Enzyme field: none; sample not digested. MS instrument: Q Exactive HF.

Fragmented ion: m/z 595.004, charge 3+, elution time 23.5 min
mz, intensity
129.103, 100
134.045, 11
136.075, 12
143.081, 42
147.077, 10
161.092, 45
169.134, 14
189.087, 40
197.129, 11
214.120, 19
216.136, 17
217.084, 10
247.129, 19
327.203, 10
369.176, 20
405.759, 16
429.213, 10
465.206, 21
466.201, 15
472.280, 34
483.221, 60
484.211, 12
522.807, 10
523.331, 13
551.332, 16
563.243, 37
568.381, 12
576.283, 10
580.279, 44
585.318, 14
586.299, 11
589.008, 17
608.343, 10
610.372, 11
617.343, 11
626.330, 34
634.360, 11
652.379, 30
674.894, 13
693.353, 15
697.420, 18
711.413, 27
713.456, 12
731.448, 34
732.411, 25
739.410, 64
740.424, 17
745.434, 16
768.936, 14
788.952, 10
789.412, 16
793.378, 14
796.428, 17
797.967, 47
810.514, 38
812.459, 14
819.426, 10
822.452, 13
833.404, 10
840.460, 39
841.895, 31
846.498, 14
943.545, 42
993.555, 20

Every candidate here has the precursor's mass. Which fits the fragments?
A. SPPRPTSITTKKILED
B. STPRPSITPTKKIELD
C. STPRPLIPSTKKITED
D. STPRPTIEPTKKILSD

Answer B: STPRPSITPTKKIELD.

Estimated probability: 0.99
Interpreted peaks: 134.05 -> y1 | 161.09 -> a2 | 189.09 -> b2 | 247.13 -> y2 | 327.20 -> int PTK | 472.28 -> y8(2+) | 522.81 -> y9(2+) | 551.33 -> int PRPSI | 568.38 -> int PTKKI | 589.01 -> p-H2O(3+) | 617.34 -> y5 | 626.33 -> b6 | 652.38 -> int PRPSIT | 711.41 -> a7 | 739.41 -> b7 | 740.42 -> y13-H2O(2+) | 745.43 -> y6 | 768.94 -> b14(2+) | 788.95 -> y14-H2O(2+) | 797.97 -> y14(2+) | 812.46 -> a8 | 822.45 -> b8-H2O | 840.46 -> b8 | 846.50 -> y7 | 943.55 -> y8